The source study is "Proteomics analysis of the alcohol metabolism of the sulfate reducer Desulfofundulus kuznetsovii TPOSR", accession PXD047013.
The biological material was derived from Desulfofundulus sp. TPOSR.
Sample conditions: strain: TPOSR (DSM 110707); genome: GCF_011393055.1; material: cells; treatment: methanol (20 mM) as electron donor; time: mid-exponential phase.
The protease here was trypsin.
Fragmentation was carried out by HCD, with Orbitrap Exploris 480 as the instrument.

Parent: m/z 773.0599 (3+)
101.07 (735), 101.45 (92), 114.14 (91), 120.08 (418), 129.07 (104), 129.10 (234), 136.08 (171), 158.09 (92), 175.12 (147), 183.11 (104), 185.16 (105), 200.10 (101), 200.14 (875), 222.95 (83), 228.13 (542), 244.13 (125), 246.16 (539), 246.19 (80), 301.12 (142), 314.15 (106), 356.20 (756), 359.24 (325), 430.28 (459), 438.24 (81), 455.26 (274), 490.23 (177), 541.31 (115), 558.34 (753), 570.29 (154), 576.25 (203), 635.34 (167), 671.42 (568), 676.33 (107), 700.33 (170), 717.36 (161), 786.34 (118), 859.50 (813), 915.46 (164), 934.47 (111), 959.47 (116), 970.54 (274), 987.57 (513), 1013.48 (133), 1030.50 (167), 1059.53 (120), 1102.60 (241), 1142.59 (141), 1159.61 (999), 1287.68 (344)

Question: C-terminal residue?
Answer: Arginine (R).

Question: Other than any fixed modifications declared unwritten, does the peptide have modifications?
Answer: None to report.

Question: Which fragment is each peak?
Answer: 175.12 -> y1, 246.16 -> y2, 359.24 -> y3, 430.28 -> y4, 558.34 -> y5, 671.42 -> y6, 859.50 -> y8, 987.57 -> y9, 1102.60 -> y10, 1159.61 -> y11, 1287.68 -> y12, 228.13 -> b2, 356.20 -> b3, 455.26 -> b4, 570.29 -> b5, 717.36 -> b6, 959.47 -> b8, 1030.50 -> b9, 158.09 -> y1-NH3, 541.31 -> y5-NH3, 970.54 -> y9-NH3, 1142.59 -> y11-NH3, 635.34 -> y12-H2O^2, 438.24 -> b4-NH3, 700.33 -> b6-NH3, 1013.48 -> b9-NH3, 200.14 -> a2, 200.10 -> internal AQ, 301.12 -> internal QGD, 314.15 -> internal QNA, 490.23 -> internal QVDF, 101.07 -> immonium Q, 120.08 -> immonium F

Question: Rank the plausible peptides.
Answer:
* NLQVDFQNAQGDQSTLQAIAR | 0.99

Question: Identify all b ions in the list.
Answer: b2, b3, b4, b5, b6, b8 and b9.